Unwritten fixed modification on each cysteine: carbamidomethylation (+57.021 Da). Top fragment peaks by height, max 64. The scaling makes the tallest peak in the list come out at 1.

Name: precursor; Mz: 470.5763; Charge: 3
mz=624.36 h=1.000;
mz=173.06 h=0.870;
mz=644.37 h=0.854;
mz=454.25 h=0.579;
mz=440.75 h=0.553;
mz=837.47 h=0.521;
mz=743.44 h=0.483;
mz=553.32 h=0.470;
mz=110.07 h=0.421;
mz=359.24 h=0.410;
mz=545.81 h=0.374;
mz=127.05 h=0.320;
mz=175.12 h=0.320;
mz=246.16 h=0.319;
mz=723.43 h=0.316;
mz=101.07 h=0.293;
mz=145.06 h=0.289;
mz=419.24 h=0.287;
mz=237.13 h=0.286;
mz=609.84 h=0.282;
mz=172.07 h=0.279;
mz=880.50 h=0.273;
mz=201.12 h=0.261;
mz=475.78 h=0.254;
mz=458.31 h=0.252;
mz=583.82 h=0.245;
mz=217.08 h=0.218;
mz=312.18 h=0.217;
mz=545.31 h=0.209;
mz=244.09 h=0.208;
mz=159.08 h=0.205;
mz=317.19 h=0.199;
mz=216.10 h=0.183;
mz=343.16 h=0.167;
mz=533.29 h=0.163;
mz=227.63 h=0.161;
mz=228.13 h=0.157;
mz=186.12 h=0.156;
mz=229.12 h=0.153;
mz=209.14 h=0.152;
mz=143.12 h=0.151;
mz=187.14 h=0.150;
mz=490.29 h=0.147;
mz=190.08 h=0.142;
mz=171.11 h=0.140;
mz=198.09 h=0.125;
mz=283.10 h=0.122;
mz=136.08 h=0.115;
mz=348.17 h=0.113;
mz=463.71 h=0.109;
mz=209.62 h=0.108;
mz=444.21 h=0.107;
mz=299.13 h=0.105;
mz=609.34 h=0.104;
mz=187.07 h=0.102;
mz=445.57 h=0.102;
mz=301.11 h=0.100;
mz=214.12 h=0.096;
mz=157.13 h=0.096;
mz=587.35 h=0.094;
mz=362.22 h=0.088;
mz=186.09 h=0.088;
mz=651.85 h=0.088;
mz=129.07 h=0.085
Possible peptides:
1) GN[+0.9840]ATDINVAVHAAR | 0.98
Modified residues: deamidation on N2
Chemical formula: C58H96N20O21
Precursor error: +0.8 ppm
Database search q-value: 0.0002
Protein's organism: Cupriavidus necator
Neutral mass: 1408.707 Da
Fragment matches: y6 = 624.36, b2 = 173.06, y4 = 454.25, y8 = 837.47, y5 = 553.32, immonium H = 110.07, y1 = 175.12, y2 = 246.16, y7 = 723.43, a2 = 145.06, y8²⁺ = 419.24, internal-VH = 237.13, internal-DI-CO = 201.12, y9²⁺ = 475.78, y11²⁺ = 583.82, internal-TD = 217.08, b3 = 244.09, internal-N[+0.9840]A-CO = 159.08, y3 = 317.19, a3 = 216.10, internal-DIN = 343.16, y10²⁺ = 533.29, y4²⁺ = 227.63, internal-IN = 228.13, internal-NV-CO = 186.12, internal-DI = 229.12, internal-VH-CO = 209.14, internal-VA-CO = 143.12, internal-VA = 171.11, internal-TDIN = 444.21, internal-N[+0.9840]A = 187.07, internal-NV = 214.12, y7²⁺ = 362.22

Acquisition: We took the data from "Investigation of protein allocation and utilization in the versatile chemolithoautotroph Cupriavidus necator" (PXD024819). In terms of species, the sample is from Cupriavidus necator H16. Bead-beating lysis in urea/TEAB, DTT reduction, chloroacetamide alkylation, Lys-C and trypsin digestion, SPE cleanup; nanoLC C18 (50 cm) 90 min gradient on Q Exactive HF, data-dependent top-8 acquisition, label-free. Sample conditions: strain: H16 (DSM 428); genome: GCA_000009285.2; material: whole cells; setting: chemostat steady state; medium: minimal medium, ammonium limitation (fructose carbon source); dilution rate: 0.20 per hour. The proteins underwent trypsin digestion. Setup: Q Exactive HF, HCD.